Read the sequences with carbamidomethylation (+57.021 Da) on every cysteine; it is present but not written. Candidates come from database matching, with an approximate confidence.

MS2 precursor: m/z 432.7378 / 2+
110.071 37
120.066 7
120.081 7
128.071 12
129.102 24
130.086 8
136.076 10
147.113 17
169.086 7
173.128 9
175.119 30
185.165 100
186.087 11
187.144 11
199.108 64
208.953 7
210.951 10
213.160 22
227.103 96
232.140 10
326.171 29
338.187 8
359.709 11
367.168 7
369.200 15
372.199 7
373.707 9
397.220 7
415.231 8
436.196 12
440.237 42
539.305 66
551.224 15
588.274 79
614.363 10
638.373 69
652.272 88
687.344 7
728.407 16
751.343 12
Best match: (+26)-AEVVAHGR
Confidence: moderate, 65%
Runners-up: another sequence or form (very low, 35%)
Observed mass: 863.461 Da
What each peak is: 227.103 = b2; 638.373 = y6; 539.305 = y5; 199.108 = a2; 440.237 = y4; 110.071 = immonium H; 175.119 = y1; 326.171 = b3; 369.200 = y3; 232.140 = y2

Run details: The proteins underwent trypsin digestion. MS instrument: Orbitrap Exploris 480 | fragmentation: HCD.